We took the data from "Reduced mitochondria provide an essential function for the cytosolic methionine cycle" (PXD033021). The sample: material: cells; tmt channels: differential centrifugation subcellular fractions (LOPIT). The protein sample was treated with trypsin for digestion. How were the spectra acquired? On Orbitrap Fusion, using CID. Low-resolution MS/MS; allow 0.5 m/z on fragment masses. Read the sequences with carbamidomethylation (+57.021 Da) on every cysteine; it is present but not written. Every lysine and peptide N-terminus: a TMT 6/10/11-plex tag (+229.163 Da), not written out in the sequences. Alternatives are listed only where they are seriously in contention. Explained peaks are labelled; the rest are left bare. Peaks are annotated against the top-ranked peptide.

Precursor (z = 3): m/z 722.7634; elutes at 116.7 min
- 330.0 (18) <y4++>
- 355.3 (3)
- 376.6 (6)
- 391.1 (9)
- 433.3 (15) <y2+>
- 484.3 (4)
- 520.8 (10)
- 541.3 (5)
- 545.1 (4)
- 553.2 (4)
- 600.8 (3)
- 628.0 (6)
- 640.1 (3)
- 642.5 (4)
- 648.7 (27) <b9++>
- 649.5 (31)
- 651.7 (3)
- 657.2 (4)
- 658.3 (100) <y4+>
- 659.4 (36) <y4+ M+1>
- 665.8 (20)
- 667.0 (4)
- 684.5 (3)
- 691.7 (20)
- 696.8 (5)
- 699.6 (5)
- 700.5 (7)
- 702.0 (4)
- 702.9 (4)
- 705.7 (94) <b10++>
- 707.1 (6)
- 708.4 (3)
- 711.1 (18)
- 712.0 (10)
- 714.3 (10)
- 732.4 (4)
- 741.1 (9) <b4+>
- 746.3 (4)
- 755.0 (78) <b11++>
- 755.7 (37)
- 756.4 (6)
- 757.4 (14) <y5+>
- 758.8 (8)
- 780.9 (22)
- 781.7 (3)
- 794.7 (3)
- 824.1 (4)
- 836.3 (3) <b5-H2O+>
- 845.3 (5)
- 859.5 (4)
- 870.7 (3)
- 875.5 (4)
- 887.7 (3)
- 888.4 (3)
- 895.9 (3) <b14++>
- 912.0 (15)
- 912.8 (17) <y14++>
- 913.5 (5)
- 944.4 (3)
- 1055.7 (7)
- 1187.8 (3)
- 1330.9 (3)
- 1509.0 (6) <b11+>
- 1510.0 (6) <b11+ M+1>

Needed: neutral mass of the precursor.
Applying (m/z − 1.00728) × 3 yields 2165.268 Da.

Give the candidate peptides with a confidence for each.
ICTHIIITDIVPQGK [very strong]

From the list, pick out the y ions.
y2, y4, y5 and y14.